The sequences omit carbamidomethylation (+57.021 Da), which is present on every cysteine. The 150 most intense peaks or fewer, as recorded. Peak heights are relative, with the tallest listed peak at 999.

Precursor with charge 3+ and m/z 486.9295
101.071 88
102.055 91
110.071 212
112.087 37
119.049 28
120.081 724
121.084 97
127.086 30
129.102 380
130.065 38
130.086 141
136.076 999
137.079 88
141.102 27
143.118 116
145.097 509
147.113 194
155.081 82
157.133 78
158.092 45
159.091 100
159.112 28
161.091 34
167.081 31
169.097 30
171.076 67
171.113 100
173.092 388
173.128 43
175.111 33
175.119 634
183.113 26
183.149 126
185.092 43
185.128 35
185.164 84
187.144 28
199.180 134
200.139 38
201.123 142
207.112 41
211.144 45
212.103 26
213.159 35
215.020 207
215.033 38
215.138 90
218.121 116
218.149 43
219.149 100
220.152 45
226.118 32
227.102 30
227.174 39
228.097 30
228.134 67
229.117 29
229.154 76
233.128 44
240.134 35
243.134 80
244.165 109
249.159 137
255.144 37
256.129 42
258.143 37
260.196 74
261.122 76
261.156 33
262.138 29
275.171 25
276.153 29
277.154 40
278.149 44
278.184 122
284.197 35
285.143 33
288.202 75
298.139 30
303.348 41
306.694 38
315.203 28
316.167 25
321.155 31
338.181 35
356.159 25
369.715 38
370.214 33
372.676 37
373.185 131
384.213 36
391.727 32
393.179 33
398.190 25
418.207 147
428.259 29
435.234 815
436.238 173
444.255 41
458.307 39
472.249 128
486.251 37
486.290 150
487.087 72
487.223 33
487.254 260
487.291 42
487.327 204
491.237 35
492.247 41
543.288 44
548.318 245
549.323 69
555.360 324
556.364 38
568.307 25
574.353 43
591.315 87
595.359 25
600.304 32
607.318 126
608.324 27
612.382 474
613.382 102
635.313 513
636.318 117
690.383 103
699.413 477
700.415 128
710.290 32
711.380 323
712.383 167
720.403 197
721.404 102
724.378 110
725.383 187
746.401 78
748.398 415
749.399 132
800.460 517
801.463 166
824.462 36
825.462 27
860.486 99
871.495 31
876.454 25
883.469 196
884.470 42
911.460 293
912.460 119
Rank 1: TRDVYLYLPYR
Confidence in the match: 0.99
Mods: none
Formula: C69H103N17O18
Intensity explained: 38%
Backbone bonds with an ion: 8 of 10
Observed mass: 1457.767 Da
Order not fixed by the main ion series: T1-D3
Fragment annotation: 175.119: y1+, 338.181: y2+, 435.234: y3+, 218.121: y3++, 548.318: y4+, 711.380: y5+, 824.462: y6+, 373.185: b3+, 472.249: b4+, 635.313: b5+, 748.398: b6+, 911.460: b7+, 158.092: y1-NH3+, 321.155: y2-NH3+, 418.207: y3-NH3+, 356.159: b3-NH3+, 444.255: a4+, 607.318: a5+, 720.403: a6+, 883.469: a7+, 487.291: internal LYLP, 112.087: imm(R-NH3), 136.076: imm(Y), 137.079: imm(Y) iso1, 436.238: y3+ iso1, 549.323: y4+ iso1, 608.324: a5+ iso1, 636.318: b5+ iso1, 712.383: y5+ iso1, 721.404: a6+ iso1, 749.399: b6+ iso1, 825.462: y6+ iso1, 884.470: a7+ iso1, 912.460: b7+ iso1

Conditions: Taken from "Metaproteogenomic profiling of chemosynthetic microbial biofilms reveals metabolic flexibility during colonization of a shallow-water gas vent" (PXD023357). Sample details: organism: microbial mat metagenome (Epsilon- and Gammaproteobacteria); material: filamentous microbial biofilm; setting: shallow-water marine gas vent, about 3 m depth; extract: total protein, Laemmli buffer and urea, in-gel trypsin digest; method: label-free nanoLC-MS/MS, C18, Q Exactive HF, data-dependent acquisition. Peptides were generated by digestion with trypsin.